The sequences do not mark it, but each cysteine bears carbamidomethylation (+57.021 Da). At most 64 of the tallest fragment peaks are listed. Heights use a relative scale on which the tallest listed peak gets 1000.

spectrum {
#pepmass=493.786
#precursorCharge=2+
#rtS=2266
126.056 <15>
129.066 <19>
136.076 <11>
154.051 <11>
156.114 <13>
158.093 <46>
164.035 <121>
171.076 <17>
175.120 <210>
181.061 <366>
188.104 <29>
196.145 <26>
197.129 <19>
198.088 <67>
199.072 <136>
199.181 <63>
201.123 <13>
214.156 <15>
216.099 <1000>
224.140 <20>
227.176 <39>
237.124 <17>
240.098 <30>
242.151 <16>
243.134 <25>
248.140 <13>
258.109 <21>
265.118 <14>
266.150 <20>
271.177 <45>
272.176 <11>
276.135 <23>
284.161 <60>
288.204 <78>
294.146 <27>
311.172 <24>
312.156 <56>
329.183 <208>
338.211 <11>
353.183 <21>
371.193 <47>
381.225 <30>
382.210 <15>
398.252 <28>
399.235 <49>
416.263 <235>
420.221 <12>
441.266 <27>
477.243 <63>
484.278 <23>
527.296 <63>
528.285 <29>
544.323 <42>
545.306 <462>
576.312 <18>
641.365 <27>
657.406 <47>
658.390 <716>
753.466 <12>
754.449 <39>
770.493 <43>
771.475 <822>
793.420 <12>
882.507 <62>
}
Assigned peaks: 175.120 y1, 288.204 y2, 416.263 y3, 545.306 y4, 658.390 y5, 771.475 y6, 216.099 b2, 329.183 b3, 158.093 y1-NH3, 271.177 y2-NH3, 398.252 y3-H2O, 399.235 y3-NH3, 527.296 y4-H2O, 641.365 y5-NH3, 754.449 y6-NH3, 882.507 y7-NH3, 198.088 b2-H2O, 199.072 b2-NH3, 311.172 b3-H2O, 312.156 b3-NH3, 188.104 a2, 199.181 int LL-CO, 214.156 int QL-CO, 227.176 int LL, 242.151 int QL, 243.134 int LQ(deam), 258.109 int Q(deam)Q, 371.193 int LQ(deam)Q, 484.278 int QLLQ(deam)
Suggested sequence: SQLLQ(deam)QLR (90%) or SQLIQ(deam)QLR (10%)
Molecular formula: C42H75N13O14; Neutral mass: 985.557 Da

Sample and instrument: The sample was prepared from Homo sapiens. Enzyme used for proteolysis: trypsin. Fragmentation technique: HCD.